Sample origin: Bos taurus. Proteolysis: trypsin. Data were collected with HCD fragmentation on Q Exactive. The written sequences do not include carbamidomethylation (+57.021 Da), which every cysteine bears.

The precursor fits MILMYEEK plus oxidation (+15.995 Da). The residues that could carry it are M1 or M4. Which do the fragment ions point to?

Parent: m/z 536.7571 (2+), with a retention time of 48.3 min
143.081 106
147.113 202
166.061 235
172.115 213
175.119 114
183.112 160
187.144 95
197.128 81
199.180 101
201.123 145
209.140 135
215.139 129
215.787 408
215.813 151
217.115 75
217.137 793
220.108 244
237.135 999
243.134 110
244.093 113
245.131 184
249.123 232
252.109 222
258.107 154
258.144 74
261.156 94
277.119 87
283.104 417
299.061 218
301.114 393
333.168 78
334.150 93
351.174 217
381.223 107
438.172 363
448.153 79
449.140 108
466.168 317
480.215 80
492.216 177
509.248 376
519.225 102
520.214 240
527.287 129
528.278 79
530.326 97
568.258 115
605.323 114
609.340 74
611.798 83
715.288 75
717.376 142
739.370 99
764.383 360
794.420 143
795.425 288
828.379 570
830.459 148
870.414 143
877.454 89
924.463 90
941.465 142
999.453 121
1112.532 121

M4 accounts for b2 at 245.131, y6 at 828.379 and y7 at 941.465, which M1 cannot do. The residue carrying it is M4: MILM[Oxidation]YEEK.

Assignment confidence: 0.99
Annotation:
147.11 y1
568.26 y4
715.29 y5
828.38 y6
941.47 y7
245.13 b2
258.14 y2-H2O
764.38 y6-CH4SO
217.14 a2
Probably co-isolated: AADLQLEMTQEPHK/3 at m/z 537.60, with b2 143.08, b3 258.11, y3 381.22, y6 739.37, y7 870.41, y8 999.45, y9 1112.53